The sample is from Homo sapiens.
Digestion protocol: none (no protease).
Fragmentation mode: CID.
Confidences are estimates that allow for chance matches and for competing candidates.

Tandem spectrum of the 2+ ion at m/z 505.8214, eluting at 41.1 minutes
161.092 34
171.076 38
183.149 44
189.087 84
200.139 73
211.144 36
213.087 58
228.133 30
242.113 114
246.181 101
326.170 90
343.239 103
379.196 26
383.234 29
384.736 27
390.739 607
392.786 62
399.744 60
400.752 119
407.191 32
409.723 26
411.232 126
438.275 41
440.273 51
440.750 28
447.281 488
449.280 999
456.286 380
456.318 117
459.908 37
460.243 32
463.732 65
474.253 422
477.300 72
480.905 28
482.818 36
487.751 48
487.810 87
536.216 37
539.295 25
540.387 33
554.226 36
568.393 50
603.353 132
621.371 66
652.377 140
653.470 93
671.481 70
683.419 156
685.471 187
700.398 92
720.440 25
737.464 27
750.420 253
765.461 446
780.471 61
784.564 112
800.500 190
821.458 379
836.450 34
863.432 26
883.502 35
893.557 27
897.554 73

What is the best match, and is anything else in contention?
1. LPDGRIIKV (confidence 99%)

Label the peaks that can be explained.
449.280 y8^2+; 447.281 b8^2+; 765.461 b7; 800.500 y7; 685.471 y6; 652.377 b6; 400.752 y7^2+; 343.239 y6^2+; 246.181 y2; 326.170 b3; 897.554 y8; 213.087 internal-PD; 440.273 y8-18^2+; 183.149 a2; 438.275 b8-18^2+; 211.144 b2; 383.234 b7^2+; 893.557 b8; 737.464 a7; 539.295 b5

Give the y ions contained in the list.
y2, y6, y7 and y8.

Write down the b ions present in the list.
b2, b3, b5, b6, b7 and b8.

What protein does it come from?
Actin-related protein 2 (ACTR2, P61160), residues 246 to 254.